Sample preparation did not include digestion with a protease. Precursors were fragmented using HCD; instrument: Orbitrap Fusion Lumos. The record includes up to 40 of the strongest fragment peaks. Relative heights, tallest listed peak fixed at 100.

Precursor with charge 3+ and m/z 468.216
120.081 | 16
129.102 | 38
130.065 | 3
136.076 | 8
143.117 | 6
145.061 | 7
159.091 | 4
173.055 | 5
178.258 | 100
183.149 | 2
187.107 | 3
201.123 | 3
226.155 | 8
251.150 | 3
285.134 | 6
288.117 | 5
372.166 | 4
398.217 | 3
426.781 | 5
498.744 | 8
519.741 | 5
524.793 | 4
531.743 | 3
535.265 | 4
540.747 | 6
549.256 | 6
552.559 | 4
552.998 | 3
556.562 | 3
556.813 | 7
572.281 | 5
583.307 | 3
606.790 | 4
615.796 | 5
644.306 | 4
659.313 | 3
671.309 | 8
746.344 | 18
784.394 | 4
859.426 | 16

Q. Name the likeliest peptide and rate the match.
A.
  DGSFHLSTRNPDG | very high, 99%

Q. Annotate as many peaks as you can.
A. y3 (288.117), y6 (659.313), y7 (746.344), y8 (859.426), y9^2 (498.744), y10^2 (572.281), y11^2 (615.796), y12^2 (644.306), b2 (173.055), b11^2 (606.790), b10-H2O^2 (549.256), a2 (145.061), int. SFH (372.166), int. FHL (398.217), imm. F (120.081)

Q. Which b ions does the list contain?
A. b2 and b11.

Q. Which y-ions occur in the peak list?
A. y3, y6, y7, y8, y9, y10, y11 and y12.